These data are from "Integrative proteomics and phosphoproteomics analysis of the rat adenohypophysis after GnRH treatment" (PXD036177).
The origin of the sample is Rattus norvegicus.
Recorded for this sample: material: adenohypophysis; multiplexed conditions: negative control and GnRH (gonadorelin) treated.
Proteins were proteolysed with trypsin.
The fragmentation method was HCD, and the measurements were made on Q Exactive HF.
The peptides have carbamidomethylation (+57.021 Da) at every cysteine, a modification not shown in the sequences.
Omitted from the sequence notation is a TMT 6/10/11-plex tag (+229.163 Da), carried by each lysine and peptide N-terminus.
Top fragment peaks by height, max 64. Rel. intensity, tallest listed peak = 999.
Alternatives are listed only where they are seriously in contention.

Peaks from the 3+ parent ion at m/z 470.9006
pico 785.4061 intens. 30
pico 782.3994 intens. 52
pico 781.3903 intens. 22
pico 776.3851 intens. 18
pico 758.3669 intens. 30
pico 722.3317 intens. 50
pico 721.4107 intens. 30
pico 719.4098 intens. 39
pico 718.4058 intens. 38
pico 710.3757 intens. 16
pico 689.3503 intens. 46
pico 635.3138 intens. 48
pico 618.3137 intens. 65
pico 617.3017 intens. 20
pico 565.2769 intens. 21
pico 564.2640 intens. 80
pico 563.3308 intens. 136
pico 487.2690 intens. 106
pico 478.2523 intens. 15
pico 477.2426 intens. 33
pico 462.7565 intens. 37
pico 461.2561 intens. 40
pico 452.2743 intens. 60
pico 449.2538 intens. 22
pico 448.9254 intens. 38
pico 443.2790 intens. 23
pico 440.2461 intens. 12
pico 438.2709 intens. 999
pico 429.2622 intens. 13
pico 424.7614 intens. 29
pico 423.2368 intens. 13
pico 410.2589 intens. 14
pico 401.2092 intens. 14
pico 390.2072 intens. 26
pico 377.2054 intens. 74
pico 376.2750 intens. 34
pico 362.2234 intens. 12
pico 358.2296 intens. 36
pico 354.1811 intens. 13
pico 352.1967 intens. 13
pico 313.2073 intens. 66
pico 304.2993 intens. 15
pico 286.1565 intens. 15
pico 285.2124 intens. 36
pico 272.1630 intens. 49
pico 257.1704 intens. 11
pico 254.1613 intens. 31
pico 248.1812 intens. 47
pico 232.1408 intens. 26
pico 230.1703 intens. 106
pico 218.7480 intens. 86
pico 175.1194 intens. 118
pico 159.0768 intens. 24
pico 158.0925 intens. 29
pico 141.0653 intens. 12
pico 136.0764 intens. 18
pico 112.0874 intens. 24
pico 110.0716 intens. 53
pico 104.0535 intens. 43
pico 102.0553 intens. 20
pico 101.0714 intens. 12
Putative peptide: QEMASASSSQR
Confidence in the match: confident
Other candidates: none found
Modifications: only the fixed ones
Chemical formula: C52[13C]4H96N17[15N]O22S
Calculated mass: 1409.6772 Da
Precursor error: +2.0 ppm
Backbone bonds with an ion: 8 of 10
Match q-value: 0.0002
Precursor neutral mass: 1409.680 Da
Fragment ions:
175.12 → y1
487.27 → b2
230.17 → intact tag
618.31 → b3
722.33 → y7
635.31 → y6
689.35 → b4
104.05 → M immonium
358.23 → b1
477.24 → y4
758.37 → b5-H2O
158.09 → y1-NH3
390.21 → y3
112.09 → R-NH3 immonium
617.30 → y6-H2O
102.06 → E immonium
776.39 → b5
286.16 → y2-NH3
101.07 → Q immonium